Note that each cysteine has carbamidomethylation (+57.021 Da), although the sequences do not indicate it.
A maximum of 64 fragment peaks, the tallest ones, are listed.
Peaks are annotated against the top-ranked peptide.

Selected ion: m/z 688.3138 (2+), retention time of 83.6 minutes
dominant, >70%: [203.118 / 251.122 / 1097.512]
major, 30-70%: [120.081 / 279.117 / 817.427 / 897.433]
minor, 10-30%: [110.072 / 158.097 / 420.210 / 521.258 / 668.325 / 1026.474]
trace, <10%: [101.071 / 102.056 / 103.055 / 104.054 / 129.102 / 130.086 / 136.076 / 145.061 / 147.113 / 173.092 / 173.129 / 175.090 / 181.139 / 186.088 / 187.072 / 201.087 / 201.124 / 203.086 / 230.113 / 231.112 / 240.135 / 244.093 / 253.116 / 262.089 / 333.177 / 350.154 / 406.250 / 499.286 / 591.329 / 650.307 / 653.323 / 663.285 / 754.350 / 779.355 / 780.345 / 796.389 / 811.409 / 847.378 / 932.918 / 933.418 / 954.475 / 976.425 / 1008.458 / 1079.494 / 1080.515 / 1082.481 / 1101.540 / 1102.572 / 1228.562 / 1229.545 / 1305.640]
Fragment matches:
- immonium Q, 101.071
- immonium E, 102.056
- immonium M, 104.054
- immonium F, 120.081
- y1-H2O, 129.102
- y1-NH3, 130.086
- internal SG, 145.061
- y1, 147.113
- internal AE-CO, 173.092
- internal MA-CO, 175.090
- internal GE, 187.072
- internal AE, 201.087
- internal MA, 203.086
- internal TQ, 230.113
- a2, 251.122
- b2, 279.117
- y3, 333.177
- b3, 350.154
- y4, 420.210
- y5, 521.258
- y6, 668.325
- y7-NH3, 779.355
- y7, 796.389
- y8, 897.433
- y9-H2O, 1008.458
- y9, 1026.474
- y10-H2O, 1079.494
- y10, 1097.512
- y11, 1228.562
Plausible peptides: {"FMAETQFTSGEK": 0.99}
PTMs: none
Monoisotopic mass: 1374.6126 Da
Error: +0.3 ppm
Intensity explained: 62%
Bond coverage: 10 of 11
From protein: Caprin-1 (CAPRIN1, Q14444)
Taxon: Homo sapiens
Order not fixed by the main ion series: G10-E11

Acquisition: The biological material was derived from Homo sapiens. Experimental condition: material: cultured cells; method: SILAC triplex (light, medium, heavy), Q Exactive HCD DDA; mixed cell types: embryonic stem cells, embryonic stem cell-derived MSC, bone marrow-derived MSC; extract: nuclear protein fraction; fraction: 2. Fragmentation | HCD.